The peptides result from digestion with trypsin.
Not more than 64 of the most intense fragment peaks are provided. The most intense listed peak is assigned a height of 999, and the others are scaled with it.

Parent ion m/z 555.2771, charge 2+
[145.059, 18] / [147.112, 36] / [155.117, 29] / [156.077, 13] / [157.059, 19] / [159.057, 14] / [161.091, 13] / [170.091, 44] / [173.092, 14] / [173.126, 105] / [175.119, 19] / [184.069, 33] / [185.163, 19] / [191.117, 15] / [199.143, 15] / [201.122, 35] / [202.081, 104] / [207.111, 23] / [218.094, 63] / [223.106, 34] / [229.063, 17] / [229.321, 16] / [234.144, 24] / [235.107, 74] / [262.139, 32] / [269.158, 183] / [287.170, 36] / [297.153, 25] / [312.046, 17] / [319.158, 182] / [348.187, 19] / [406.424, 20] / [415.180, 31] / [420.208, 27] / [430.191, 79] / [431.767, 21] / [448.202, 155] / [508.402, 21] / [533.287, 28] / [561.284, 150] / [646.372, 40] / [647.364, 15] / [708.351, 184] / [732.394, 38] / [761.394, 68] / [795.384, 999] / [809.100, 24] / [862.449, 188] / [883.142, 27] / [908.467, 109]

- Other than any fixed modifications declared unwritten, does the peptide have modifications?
  None.

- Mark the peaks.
  147.112 is y1; 262.139 is y2; 319.158 is y3; 448.202 is y4; 561.284 is y5; 708.351 is y6; 795.384 is y7; 908.467 is y8; 202.081 is b3; 430.191 is y4-H2O; 184.069 is b3-H2O; 297.153 is b4-H2O; 145.059 is internal GS; 173.126 is internal SI-CO; 201.122 is internal SI; 207.111 is internal SF-CO; 235.107 is internal SF; 348.187 is internal ISF; 415.180 is internal LEGD

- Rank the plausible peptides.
  GGSISFLEGDK - secure, 99%

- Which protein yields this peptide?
  Uncharacterized protein At2g18900 (At2g18900, O64620), residues 690 to 700 (not unique: other genes encoding it, 2).

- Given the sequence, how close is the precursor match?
  The mass error is -0.4 ppm, as the calculated m/z is 555.2773.